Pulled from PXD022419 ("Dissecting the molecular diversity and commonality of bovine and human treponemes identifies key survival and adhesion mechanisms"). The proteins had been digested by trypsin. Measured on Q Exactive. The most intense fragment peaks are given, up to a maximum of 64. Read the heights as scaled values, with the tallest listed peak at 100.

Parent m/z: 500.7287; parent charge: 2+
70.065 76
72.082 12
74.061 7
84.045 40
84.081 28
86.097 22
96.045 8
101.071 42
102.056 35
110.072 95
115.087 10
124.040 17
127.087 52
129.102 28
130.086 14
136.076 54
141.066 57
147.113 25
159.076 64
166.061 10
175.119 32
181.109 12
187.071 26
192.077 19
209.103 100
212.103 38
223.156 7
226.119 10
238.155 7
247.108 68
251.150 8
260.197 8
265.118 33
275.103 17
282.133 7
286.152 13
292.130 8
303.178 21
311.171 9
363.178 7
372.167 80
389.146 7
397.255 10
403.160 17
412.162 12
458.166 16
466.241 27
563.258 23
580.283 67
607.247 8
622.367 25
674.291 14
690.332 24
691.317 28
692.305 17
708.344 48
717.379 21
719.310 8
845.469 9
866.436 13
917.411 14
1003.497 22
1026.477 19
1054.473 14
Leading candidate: EYQNYQR
Est. probability: 99%
Modified residues: none | Formula: C43H61N13O15 | Mass error: +1.8 ppm | Intensity explained: 30% | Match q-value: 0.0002 | Observed mass: 999.443 Da | Residues the ladder does not order: E1-Y2
Ions assigned:
70.065 76 unassigned
72.082 12 unassigned
74.061 7 unassigned
84.045 40 immonium E-H2O
84.081 28 unassigned
86.097 22 unassigned
96.045 8 unassigned
101.071 42 immonium Q
102.056 35 a1
110.072 95 unassigned
115.087 10 unassigned
124.040 17 unassigned
127.087 52 unassigned
129.102 28 unassigned
130.086 14 unassigned
136.076 54 immonium Y
141.066 57 unassigned
147.113 25 unassigned
159.076 64 unassigned
166.061 10 unassigned
175.119 32 y1
181.109 12 unassigned
187.071 26 unassigned
192.077 19 unassigned
209.103 100 unassigned
212.103 38 unassigned
223.156 7 unassigned
226.119 10 unassigned
238.155 7 unassigned
247.108 68 unassigned
251.150 8 unassigned
260.197 8 unassigned
265.118 33 a2
275.103 17 b2-H2O
282.133 7 y4-NH3(2+)
286.152 13 y2-NH3
292.130 8 unassigned
303.178 21 y2
311.171 9 unassigned
363.178 7 unassigned
372.167 80 unassigned
389.146 7 unassigned
397.255 10 unassigned
403.160 17 b3-H2O
412.162 12 unassigned
458.166 16 unassigned
466.241 27 y3
563.258 23 y4-NH3
580.283 67 y4
607.247 8 unassigned
622.367 25 unassigned
674.291 14 unassigned
690.332 24 unassigned
691.317 28 y5-NH3
692.305 17 unassigned
708.344 48 y5
717.379 21 unassigned
719.310 8 unassigned
845.469 9 unassigned
866.436 13 unassigned
917.411 14 unassigned
1003.497 22 unassigned
1026.477 19 unassigned
1054.473 14 unassigned
Likely interfering peptide: GEPNVHDEPQHIK, charge 3, m/z 500.58; its peaks: y1 147.113, b2 187.071, y2 260.197, y3 397.255, y5 622.367, y7 866.436, y8 1003.497